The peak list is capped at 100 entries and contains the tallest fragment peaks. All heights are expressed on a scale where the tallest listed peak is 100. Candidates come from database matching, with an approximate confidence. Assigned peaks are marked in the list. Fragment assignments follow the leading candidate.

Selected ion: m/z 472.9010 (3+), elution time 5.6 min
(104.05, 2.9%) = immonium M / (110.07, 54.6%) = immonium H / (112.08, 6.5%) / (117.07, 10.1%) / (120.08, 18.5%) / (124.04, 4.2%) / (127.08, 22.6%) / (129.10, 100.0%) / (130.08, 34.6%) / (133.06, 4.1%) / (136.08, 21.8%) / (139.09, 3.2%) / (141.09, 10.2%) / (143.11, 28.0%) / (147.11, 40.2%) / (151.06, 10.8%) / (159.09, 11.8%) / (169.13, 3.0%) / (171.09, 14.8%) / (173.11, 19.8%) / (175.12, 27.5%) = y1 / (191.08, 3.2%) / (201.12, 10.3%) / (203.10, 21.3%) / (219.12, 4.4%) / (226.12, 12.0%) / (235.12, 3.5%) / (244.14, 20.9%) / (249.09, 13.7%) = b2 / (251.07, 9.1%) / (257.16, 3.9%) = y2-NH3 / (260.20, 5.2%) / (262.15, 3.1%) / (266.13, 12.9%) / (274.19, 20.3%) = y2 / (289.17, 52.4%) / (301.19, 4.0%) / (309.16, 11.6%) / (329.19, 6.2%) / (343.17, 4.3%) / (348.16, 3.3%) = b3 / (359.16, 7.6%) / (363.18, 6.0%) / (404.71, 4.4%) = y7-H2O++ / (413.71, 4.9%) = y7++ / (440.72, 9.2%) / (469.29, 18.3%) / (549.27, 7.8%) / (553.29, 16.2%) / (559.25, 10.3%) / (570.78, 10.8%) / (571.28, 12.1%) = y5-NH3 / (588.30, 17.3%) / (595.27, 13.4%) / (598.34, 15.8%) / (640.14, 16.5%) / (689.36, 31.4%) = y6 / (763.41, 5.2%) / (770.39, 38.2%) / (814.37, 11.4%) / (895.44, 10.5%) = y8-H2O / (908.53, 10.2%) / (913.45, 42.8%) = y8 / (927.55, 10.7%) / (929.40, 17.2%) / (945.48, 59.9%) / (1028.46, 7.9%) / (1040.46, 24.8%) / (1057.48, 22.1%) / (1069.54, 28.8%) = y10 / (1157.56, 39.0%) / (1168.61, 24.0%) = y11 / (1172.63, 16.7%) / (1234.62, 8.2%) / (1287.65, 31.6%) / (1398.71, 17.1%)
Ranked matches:
* TM(+15.99)VGVSHTNAEVR (confidence 0.99)
PTMs: oxidation on M2; Matched intensity: 22%; Bond coverage: 7 of 12; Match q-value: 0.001; Residues whose order the peaks leave open: T1-M2, G4-V5, T8-E11

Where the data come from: Digestion protease: trypsin.